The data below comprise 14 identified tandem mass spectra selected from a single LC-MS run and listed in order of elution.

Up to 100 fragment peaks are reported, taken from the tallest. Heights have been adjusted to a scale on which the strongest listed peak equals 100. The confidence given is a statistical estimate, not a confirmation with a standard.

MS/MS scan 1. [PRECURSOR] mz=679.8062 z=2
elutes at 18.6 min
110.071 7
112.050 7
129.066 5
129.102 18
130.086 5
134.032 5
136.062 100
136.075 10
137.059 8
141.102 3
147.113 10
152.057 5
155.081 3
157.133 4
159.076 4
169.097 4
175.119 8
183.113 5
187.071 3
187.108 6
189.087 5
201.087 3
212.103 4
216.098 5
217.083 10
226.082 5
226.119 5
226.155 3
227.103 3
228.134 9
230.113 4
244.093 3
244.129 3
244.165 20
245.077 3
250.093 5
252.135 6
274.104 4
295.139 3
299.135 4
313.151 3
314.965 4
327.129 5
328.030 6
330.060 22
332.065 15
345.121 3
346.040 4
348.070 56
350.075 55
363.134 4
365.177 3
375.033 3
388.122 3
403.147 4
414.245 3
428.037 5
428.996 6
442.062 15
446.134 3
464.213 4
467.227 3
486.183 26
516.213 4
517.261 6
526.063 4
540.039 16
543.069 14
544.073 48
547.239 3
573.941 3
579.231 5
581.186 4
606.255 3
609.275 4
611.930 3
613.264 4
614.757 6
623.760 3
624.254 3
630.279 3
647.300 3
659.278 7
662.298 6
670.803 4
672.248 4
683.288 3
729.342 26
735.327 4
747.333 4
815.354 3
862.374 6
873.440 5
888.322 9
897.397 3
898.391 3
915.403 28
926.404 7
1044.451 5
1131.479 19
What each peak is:
147.113 → y1
244.165 → y2
517.261 → y5
729.342 → y7
365.177 → y7(2+)
915.403 → y9
1044.451 → y10
1131.479 → y11
129.066 → b2
228.134 → b3
630.279 → b7
129.102 → y1-18
130.086 → y1-17
226.155 → y2-18
897.397 → y9-18
670.803 → p-18(2+)
Shortlist: {"GAVSEGEPDTGDPK": "99%"}
Calculated mass: 1357.5998 Da; Precursor error: -1.4 ppm; From protein: REST corepressor 2 (Rcor2, Q8C796)

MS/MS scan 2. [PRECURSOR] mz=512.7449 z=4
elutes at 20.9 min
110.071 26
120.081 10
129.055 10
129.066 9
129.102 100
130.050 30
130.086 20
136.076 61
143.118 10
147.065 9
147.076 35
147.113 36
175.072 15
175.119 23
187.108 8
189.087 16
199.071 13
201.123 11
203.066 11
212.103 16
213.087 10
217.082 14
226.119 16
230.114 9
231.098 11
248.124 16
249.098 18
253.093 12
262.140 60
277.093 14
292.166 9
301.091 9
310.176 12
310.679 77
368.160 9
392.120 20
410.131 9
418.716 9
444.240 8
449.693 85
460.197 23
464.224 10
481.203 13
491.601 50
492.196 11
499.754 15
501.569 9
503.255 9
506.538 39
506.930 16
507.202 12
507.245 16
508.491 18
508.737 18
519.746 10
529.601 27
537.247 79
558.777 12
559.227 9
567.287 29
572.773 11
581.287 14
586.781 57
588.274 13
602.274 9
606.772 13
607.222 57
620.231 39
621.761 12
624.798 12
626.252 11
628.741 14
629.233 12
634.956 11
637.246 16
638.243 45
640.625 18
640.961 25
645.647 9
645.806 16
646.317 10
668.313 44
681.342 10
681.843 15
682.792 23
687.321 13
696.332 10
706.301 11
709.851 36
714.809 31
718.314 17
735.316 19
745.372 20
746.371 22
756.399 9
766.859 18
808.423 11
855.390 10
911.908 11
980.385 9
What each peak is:
147.113 → y1
310.679 → y5(2+)
418.716 → y7(2+)
519.746 → y9(2+)
588.274 → y10(2+)
911.908 → y16(2+)
640.625 → y17(3+)
606.772 → b11(2+)
714.809 → b13(2+)
602.274 → b16(3+)
129.102 → y1-18
130.086 → y1-17
706.301 → b13-17(2+)
508.491 → p-17(4+)
110.071 → imm(H)
120.081 → imm(F)
136.076 → imm(Y)
640.961 → y17(3+) 13C
Shortlist: {"KPNSGQNFHSDTDYRGPK": "90%"}
Calculated mass: 2046.9508 Da; Precursor error: -0.1 ppm; From protein: OTU domain-containing protein 4 (Otud4, B2RRE7)

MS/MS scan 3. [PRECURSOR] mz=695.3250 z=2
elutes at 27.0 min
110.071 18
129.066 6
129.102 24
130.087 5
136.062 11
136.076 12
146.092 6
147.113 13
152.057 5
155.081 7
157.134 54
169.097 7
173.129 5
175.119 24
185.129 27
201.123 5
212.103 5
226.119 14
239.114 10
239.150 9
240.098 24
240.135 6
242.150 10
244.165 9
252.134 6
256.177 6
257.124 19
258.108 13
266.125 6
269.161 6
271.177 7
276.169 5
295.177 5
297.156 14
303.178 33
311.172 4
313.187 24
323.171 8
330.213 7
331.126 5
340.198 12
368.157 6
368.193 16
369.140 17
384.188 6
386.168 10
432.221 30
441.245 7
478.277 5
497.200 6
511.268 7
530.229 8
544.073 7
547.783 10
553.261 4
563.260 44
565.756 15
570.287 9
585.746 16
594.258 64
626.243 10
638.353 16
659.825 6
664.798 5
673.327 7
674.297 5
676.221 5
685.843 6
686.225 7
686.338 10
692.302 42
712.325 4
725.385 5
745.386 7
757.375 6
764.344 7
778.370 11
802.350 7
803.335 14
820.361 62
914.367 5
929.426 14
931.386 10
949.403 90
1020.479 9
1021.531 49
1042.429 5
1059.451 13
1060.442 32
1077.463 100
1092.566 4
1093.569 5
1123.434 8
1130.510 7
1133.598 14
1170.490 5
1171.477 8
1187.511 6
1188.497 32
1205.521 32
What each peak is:
175.119 → y1
303.178 → y2
432.221 → y3
563.260 → y4
692.302 → y5
820.361 → y6
949.403 → y7
1077.463 → y8
1205.521 → y9
185.129 → b2
313.187 → b3
441.245 → b4
570.287 → b5
674.297 → y5-18
802.350 → y6-18
803.335 → y6-17
931.386 → y7-18
1059.451 → y8-18
1060.442 → y8-17
530.229 → y8-18(2+)
1187.511 → y9-18
1188.497 → y9-17
594.258 → y9-18(2+)
295.177 → b3-18
553.261 → b5-17
157.134 → a2
240.098 → internal-QE-18
242.150 → internal-LQ
257.124 → internal-QQ
258.108 → internal-QE
368.157 → internal-QQE-18
386.168 → internal-QQE
Shortlist: {"ALQQEQEMEQR": "99%"}
Calculated mass: 1388.6354 Da; Precursor error: +0.0 ppm; From protein: Transcriptional repressor p66 alpha (Gatad2a, Q8CHY6)

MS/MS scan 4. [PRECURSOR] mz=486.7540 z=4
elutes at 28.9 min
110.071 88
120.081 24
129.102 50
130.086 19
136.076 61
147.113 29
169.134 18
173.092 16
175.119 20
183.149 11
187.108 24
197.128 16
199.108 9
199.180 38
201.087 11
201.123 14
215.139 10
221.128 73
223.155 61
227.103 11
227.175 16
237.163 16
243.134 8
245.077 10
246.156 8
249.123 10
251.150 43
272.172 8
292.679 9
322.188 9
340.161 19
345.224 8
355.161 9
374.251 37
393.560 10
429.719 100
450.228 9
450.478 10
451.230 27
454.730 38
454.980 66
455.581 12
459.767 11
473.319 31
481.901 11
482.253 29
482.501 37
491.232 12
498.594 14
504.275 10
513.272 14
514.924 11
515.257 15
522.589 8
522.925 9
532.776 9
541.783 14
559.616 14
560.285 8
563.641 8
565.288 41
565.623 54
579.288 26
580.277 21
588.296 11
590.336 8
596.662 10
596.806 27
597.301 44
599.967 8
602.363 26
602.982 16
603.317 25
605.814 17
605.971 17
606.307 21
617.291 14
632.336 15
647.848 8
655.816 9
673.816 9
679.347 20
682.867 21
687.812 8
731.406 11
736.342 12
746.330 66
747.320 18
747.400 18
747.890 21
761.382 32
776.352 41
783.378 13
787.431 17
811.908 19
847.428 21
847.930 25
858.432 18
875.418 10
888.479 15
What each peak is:
175.119 → y1
345.224 → y3
603.317 → y5
787.431 → y7
243.134 → b4(2+)
632.336 → b5
858.432 → b7
429.719 → b7(2+)
579.288 → b10(2+)
647.848 → y12-18(2+)
847.930 → b15-18(2+)
482.253 → p-18(4+)
482.501 → p-17(4+)
120.081 → imm(F)
Shortlist: {"GRRDFPEEVAIAEELGR": "90%"}
Calculated mass: 1942.9861 Da; Precursor error: +0.4 ppm; From protein: Pro-glucagon (Gcg, P55095)

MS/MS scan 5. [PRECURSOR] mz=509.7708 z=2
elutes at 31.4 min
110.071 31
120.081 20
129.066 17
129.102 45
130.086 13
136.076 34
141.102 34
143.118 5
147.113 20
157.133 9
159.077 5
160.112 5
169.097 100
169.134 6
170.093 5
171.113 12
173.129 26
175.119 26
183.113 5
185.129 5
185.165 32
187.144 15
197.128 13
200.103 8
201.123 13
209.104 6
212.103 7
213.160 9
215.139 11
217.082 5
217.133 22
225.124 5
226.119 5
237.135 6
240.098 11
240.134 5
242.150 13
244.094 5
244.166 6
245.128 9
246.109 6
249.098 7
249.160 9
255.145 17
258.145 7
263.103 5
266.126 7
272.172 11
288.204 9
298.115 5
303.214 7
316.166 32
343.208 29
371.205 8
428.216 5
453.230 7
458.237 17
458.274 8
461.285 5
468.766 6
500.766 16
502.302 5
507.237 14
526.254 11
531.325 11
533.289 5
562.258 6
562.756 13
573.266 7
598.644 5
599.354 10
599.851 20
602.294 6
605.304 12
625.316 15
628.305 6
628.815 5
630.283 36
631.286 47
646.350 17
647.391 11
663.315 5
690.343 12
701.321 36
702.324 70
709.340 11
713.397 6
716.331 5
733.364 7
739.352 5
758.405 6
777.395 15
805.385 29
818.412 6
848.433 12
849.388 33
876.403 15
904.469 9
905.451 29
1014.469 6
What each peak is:
147.113 → y1
303.214 → y2
531.325 → y4
646.350 → y5
777.395 → y6
848.433 → y7
905.451 → y8
453.230 → y8(2+)
171.113 → b2
242.150 → b3
716.331 → b7
129.102 → y1-18
130.086 → y1-17
143.118 → a2
500.766 → p-18(2+)
Shortlist: {"LGAMDLDRK": "90%"}
Calculated mass: 1017.5277 Da; Precursor error: -0.7 ppm; From protein: WD repeat-containing protein 43 (Wdr43, Q6ZQL4)

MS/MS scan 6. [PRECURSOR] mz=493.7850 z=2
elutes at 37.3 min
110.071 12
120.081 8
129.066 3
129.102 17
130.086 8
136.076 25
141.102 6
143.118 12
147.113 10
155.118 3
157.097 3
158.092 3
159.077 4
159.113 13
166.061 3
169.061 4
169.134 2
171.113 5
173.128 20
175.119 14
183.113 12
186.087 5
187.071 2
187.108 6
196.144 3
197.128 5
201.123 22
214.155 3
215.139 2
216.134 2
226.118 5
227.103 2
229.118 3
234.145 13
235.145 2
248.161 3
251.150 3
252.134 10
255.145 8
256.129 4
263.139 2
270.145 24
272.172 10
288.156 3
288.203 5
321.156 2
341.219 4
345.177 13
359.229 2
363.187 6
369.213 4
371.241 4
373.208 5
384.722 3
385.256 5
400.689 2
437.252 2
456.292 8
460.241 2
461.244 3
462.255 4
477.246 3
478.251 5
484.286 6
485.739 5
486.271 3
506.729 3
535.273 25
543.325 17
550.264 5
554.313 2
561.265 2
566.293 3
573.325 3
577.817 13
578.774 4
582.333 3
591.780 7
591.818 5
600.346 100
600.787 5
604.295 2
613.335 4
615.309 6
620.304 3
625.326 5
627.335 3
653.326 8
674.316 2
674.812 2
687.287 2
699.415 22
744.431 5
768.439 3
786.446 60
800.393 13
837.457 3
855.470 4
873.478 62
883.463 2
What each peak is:
175.119 → y1
272.172 → y2
385.256 → y3
456.292 → y4
543.325 → y5
600.346 → y6
699.415 → y7
786.446 → y8
873.478 → y9
201.123 → b2
288.156 → b3
158.092 → y1-17
255.145 → y2-17
582.333 → y6-18
768.439 → y8-18
384.722 → y8-18(2+)
855.470 → y9-18
183.113 → b2-18
270.145 → b3-18
369.213 → b4-18
173.128 → a2
129.102 → internal-VG-28
157.097 → internal-VG
159.077 → internal-SA
159.113 → internal-SV-28
187.108 → internal-SV
Shortlist: {"ISSVGSALPR": "99%"}
Calculated mass: 985.5556 Da; Precursor error: -0.2 ppm; From protein: Type 2 phosphatidylinositol 4,5-bisphosphate 4-phosphatase (Pip4p2, Q9CZX7)

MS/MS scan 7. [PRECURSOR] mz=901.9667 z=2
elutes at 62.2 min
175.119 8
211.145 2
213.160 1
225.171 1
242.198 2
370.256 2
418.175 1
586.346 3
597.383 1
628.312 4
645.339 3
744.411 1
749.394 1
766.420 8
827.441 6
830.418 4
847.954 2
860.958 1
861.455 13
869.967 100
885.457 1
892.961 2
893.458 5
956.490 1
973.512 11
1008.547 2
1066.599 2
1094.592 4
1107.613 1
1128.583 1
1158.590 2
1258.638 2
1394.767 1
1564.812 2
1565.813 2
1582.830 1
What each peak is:
175.119 → y1
645.339 → y5
744.411 → y6
973.512 → y8
1258.638 → y11
830.418 → b7
1158.590 → b10
418.175 → y3-17
628.312 → y5-17
827.441 → y7-18
956.490 → y8-17
1582.830 → y14-64
766.420 → b7-64
1094.592 → b10-64
1564.812 → b14-64
242.198 → a2
370.256 → a3
869.967 → p-64(2+)
892.961 → p-18(2+)
893.458 → p-17(2+)
1565.813 → b14-64 13C
Shortlist: {"RIQM(ox)GIDQTVPLMER": "90%"}
Calculated mass: 1801.9179 Da; Precursor error: +0.5 ppm; From protein: BLOC-1-related complex subunit 5 (Borcs5, Q9D920)

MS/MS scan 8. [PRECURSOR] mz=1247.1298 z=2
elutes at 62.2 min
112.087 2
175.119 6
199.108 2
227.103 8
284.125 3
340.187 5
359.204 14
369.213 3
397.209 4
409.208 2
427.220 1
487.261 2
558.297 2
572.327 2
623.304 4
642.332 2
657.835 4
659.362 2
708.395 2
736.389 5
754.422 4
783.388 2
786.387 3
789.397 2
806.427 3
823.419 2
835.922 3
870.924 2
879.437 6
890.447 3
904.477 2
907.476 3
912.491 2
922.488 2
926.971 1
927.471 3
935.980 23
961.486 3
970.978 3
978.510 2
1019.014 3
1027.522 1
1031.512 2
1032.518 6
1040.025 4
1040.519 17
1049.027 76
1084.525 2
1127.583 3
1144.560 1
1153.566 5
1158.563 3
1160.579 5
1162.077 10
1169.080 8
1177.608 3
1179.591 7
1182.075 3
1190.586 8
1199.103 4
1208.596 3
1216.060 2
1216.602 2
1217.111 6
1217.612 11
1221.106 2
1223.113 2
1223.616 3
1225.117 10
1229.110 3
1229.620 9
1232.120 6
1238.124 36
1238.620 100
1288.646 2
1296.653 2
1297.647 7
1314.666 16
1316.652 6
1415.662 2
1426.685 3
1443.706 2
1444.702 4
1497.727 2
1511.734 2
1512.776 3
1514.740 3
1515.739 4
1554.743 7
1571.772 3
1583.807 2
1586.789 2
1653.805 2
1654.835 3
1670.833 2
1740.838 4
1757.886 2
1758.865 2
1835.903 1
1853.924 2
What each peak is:
175.119 → y1
359.204 → y3
572.327 → y5
659.362 → y6
806.427 → y7
907.476 → y8
978.510 → y9
1177.608 → y11
1314.666 → y12
657.835 → y12(2+)
1443.706 → y13
1514.740 → y14
1571.772 → y15
786.387 → y15(2+)
1670.833 → y16
835.922 → y16(2+)
879.437 → y17(2+)
935.980 → y18(2+)
1049.027 → y20(2+)
1162.077 → y22(2+)
1190.586 → y23(2+)
397.209 → b4
623.304 → b6
736.389 → b7
823.419 → b8
922.488 → b9
1179.591 → b12
1316.652 → b13
1444.702 → b14
1515.739 → b15
1586.789 → b16
642.332 → y6-17
789.397 → y7-17
890.447 → y8-17
1160.579 → y11-17
1296.653 → y12-18
1297.647 → y12-17
1554.743 → y15-17
1653.805 → y16-17
1740.838 → y17-17
870.924 → y17-17(2+)
1853.924 → y18-17
926.971 → y18-18(2+)
927.471 → y18-17(2+)
1040.025 → y20-18(2+)
1040.519 → y20-17(2+)
1153.566 → y22-17(2+)
1182.075 → y23-17(2+)
904.477 → b9-18
1426.685 → b14-18
1497.727 → b15-18
369.213 → a4
708.395 → a7
1288.646 → a13
1238.124 → p-18(2+)
1238.620 → p-17(2+)
199.108 → internal-PE-28
227.103 → internal-PE
284.125 → internal-GPE
340.187 → internal-PEL
427.220 → internal-PELS
112.087 → imm(R-17)
Shortlist: {"LGPEPELSVGAEHQAATFSGRPSR": "99%"}
Calculated mass: 2492.2408 Da; Precursor error: +1.7 ppm; From protein: BLOC-1-related complex subunit 6 (Borcs6, Q9D6W8)

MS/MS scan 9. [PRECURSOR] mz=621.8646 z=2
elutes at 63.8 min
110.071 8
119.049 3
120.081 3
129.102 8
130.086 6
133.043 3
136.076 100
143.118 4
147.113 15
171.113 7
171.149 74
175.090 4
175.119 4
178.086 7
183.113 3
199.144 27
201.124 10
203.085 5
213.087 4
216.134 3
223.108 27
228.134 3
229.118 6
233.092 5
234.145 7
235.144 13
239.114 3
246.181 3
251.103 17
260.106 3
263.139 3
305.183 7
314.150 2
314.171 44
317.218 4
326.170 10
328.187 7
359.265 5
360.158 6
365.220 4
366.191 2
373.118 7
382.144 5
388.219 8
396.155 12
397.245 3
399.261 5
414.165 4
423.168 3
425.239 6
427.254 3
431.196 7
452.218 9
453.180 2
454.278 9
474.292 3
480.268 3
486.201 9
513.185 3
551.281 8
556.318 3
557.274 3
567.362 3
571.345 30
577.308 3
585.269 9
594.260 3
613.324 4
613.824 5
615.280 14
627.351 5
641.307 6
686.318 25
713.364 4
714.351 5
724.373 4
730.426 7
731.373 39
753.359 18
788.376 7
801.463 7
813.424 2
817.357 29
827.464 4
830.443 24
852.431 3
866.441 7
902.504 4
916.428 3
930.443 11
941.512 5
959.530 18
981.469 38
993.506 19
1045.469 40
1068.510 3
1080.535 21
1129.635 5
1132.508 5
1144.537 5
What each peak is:
147.113 → y1
317.218 → y3
454.278 → y4
567.362 → y5
730.426 → y6
801.463 → y7
902.504 → y8
959.530 → y9
480.268 → y9(2+)
1129.635 → y11
171.113 → b2
129.102 → y1-18
130.086 → y1-17
941.512 → y9-18
556.318 → y11-18(2+)
143.118 → a2
228.134 → internal-GLG
110.071 → imm(H)
136.076 → imm(Y)
Shortlist: {"LGLGTAYIHGIK": "99%"}
Calculated mass: 1241.7132 Da; Precursor error: +1.2 ppm; From protein: Dolichol-phosphate mannosyltransferase subunit 1 (Dpm1, O70152)
Apparently also in the isolation window: YSYVC(cam)PDLVK/2 at m/z 622.31, with y2 246.181, b2 251.103, y3 359.265, b3 414.165, y4 474.292, y5 571.345, y6 731.373, y7 830.443, y8 993.506, y9 1080.535

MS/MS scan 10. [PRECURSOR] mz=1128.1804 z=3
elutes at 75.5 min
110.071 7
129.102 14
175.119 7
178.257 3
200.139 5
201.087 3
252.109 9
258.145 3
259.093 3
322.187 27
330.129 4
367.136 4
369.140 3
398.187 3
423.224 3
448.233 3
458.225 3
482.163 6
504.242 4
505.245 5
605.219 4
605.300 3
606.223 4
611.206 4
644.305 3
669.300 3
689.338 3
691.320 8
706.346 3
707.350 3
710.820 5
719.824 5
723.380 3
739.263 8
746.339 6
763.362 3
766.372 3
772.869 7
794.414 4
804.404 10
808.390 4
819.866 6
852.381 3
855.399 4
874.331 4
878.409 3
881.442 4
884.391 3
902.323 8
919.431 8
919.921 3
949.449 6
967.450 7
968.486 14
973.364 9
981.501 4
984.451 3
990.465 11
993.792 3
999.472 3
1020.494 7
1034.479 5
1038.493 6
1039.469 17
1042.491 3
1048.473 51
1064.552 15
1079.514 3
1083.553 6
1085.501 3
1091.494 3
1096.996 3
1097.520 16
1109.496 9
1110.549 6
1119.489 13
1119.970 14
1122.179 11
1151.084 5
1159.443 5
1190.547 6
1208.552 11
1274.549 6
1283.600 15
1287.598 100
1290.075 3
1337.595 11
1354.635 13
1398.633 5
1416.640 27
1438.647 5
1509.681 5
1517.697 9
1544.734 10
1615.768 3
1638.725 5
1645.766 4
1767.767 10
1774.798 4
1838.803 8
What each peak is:
175.119 → y1
448.233 → y3
691.320 → y5
804.404 → y6
919.431 → y7
990.465 → y8
1190.547 → y10
1287.598 → y11
644.305 → y11(2+)
1416.640 → y12
1544.734 → y13
772.869 → y13(2+)
1615.768 → y14
808.390 → y14(2+)
999.472 → y27(3+)
259.093 → b2
852.381 → b7
1109.496 → b10
1208.552 → b11
1337.595 → b12
669.300 → b12(2+)
1438.647 → b13
719.824 → b13(2+)
1509.681 → b14
1638.725 → b15
819.866 → b15(2+)
1767.767 → b16
884.391 → b16(2+)
1838.803 → b17
1048.473 → b19(2+)
1096.996 → b20(2+)
1290.075 → b24(2+)
1398.633 → y12-18
369.140 → b3-18
710.820 → b13-18(2+)
746.339 → b14-18(2+)
1039.469 → b19-18(2+)
1122.179 → p-18(3+)
200.139 → internal-AK
201.087 → internal-AE
258.145 → internal-KE
330.129 → internal-AEE
458.225 → internal-EEAK
Shortlist: {"EEQPPRDDAAVETAEEAKEPAEADINELC(cam)R": "99%"}
Calculated mass: 3381.5267 Da; Precursor error: -2.2 ppm; From protein: Biogenesis of lysosome-related organelles complex 1 subunit 2 (Bloc1s2, Q9CWG9)

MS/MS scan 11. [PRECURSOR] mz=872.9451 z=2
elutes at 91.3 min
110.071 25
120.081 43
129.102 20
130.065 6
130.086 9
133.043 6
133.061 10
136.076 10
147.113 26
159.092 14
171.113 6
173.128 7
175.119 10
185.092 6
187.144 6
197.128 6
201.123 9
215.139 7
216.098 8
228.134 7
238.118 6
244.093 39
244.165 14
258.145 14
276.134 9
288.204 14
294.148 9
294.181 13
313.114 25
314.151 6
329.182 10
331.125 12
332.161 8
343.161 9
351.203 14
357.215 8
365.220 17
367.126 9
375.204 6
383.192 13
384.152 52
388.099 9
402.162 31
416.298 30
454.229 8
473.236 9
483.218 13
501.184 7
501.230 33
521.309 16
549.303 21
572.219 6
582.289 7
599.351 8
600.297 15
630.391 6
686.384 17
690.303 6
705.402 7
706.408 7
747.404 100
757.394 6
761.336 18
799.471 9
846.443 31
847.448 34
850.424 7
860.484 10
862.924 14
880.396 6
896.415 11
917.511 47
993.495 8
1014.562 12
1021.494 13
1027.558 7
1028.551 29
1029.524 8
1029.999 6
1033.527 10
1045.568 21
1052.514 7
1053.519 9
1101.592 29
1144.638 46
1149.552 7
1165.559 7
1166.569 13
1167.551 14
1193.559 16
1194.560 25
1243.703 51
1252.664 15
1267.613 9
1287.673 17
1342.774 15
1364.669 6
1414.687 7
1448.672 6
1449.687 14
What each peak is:
175.119 → y1
599.351 → y5
686.384 → y6
799.471 → y7
1014.562 → y9
1101.592 → y10
1287.673 → y11
215.139 → b2
329.182 → b3
197.128 → b2-18
187.144 → a2
159.092 → imm(W)
Shortlist: {"TLNEWSSQISPDLVR": "90%"}
Calculated mass: 1743.8792 Da; Precursor error: -2.0 ppm; From protein: Glutamate--cysteine ligase regulatory subunit (Gclm, O09172)

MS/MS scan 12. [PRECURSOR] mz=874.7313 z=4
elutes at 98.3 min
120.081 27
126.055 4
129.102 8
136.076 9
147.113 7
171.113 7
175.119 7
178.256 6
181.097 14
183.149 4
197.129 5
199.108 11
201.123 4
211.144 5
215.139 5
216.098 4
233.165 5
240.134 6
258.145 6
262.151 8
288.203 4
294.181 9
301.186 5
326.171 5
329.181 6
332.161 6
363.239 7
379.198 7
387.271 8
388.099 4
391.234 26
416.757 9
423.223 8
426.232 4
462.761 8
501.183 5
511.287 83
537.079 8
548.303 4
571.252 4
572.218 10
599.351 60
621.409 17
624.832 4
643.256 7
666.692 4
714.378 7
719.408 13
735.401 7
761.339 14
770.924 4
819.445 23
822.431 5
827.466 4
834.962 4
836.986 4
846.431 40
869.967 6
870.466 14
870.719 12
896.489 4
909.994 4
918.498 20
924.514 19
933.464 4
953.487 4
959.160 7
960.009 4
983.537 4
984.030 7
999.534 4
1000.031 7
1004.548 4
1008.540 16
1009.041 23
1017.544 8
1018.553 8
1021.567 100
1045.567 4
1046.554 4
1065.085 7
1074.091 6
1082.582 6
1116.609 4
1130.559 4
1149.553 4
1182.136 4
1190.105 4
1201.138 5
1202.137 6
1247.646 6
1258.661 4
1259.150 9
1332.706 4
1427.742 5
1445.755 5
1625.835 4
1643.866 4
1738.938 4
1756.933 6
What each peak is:
175.119 → y1
288.203 → y2
387.271 → y3
599.351 → y5
714.378 → y6
827.466 → y7
924.514 → y8
462.761 → y8(2+)
1021.567 → y9
511.287 → y9(2+)
201.123 → b2
258.145 → b3
329.181 → b4
426.232 → b5
719.408 → b8
983.537 → b20(2+)
1082.582 → b22(2+)
1004.548 → y9-17
240.134 → b3-18
301.186 → a4
870.466 → p-17(4+)
216.098 → internal-SGA
294.181 → internal-PPV
326.171 → internal-PID
391.234 → internal-PPPV
423.223 → internal-PPID
870.719 → p-17(4+) 13C
984.030 → b20(2+) 13C
Shortlist: {"LSGAPPPVPPASVRPC(cam)LTPAPTPTIPPIDPDVLR": "90%"}
Calculated mass: 3494.8959 Da; Precursor error: +0.0 ppm; From protein: BLOC-1-related complex subunit 6 (Borcs6, Q9D6W8)

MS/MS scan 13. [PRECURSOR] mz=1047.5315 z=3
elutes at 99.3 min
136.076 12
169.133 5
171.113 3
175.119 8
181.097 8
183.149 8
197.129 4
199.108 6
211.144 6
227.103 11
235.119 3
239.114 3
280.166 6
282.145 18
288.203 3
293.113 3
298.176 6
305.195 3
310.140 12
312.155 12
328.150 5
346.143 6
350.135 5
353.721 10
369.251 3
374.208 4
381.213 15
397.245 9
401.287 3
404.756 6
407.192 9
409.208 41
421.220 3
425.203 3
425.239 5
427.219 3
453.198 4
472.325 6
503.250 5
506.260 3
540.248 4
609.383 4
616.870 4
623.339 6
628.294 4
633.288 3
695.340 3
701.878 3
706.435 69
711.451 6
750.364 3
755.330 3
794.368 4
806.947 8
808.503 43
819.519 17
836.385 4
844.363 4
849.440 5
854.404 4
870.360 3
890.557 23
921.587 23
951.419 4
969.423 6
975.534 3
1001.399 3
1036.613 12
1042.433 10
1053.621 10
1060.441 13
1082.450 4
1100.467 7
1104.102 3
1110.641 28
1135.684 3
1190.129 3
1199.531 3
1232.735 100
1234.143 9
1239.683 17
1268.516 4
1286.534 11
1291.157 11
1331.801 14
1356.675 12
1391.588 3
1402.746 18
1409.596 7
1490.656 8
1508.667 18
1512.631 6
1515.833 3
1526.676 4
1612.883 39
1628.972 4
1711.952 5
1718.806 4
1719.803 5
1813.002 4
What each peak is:
175.119 → y1
711.451 → y6
808.503 → y7
404.756 → y7(2+)
921.587 → y8
1036.613 → y9
1135.684 → y10
1232.735 → y11
616.870 → y11(2+)
1331.801 → y12
1628.972 → y15
171.113 → b2
628.294 → b7
844.363 → b9
1060.441 → b11
1286.534 → b13
1512.631 → b15
1042.433 → b11-18
1268.516 → b13-18
280.166 → internal-PTV-18
298.176 → internal-PTV
310.140 → internal-EPT-18
312.155 → internal-PVD
328.150 → internal-EPT
397.245 → internal-PTVV
425.203 → internal-PEPT
425.239 → internal-PVDL
427.219 → internal-EPTV
453.198 → internal-EPEP
623.339 → internal-PEPTVV
Shortlist: {"VAGEAAETDSEPEPEPTVVPVDLPPLVVQR": "90%"}
Calculated mass: 3139.5925 Da; Precursor error: -6.3 ppm; From protein: Biogenesis of lysosome-related organelles complex 1 subunit 3 (Bloc1s3, Q5U5M8)

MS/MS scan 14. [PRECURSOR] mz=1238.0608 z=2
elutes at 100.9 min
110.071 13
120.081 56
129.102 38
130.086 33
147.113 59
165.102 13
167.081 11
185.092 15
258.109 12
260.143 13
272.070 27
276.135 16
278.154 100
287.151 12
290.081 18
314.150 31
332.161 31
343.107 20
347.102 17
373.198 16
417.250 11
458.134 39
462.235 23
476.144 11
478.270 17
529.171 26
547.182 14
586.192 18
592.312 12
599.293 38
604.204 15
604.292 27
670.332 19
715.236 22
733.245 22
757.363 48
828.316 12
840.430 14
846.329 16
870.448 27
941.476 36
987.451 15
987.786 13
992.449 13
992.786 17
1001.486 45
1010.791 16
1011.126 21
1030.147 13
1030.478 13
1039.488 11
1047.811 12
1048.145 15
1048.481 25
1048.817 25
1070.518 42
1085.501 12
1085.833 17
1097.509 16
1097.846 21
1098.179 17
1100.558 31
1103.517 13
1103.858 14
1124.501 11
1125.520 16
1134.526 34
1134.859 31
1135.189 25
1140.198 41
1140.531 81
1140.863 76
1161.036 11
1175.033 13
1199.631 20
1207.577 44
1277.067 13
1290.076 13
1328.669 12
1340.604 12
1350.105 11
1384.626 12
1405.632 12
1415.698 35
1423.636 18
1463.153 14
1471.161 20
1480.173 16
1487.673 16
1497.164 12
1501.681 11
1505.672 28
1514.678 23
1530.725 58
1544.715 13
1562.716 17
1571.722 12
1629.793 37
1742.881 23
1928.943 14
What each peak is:
147.113 → y1
462.235 → y3
599.293 → y4
670.332 → y5
757.363 → y6
870.448 → y7
1001.486 → y8
1100.558 → y9
1199.631 → y10
1328.669 → y11
1415.698 → y12
1530.725 → y13
1629.793 → y14
1742.881 → y15
1928.943 → y17
290.081 → b2
476.144 → b4
547.182 → b5
604.204 → b6
733.245 → b7
846.329 → b8
129.102 → y1-18
130.086 → y1-17
272.070 → b2-18
343.107 → b3-18
458.134 → b4-18
529.171 → b5-18
586.192 → b6-18
715.236 → b7-18
828.316 → b8-18
258.109 → internal-ADA
347.102 → internal-C(cam)AD
110.071 → imm(H)
Shortlist: {"EC(cam)ADAGELVDSEVVMLSAHWEK": "99%"}
Calculated mass: 2474.1094 Da; Precursor error: -0.9 ppm; From protein: Dysbindin (Dtnbp1, Q91WZ8)

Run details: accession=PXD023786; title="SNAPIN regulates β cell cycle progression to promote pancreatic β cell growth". The sample material stems from Mus musculus. Conditions of this sample: strain: Min6; material: pancreatic beta cell line cells; treatment: anti-Flag pull-down; extract: Flag immunoprecipitation eluate. Enzyme used for proteolysis: trypsin. Instrument used: Orbitrap Fusion Lumos. Fragmentation used: HCD.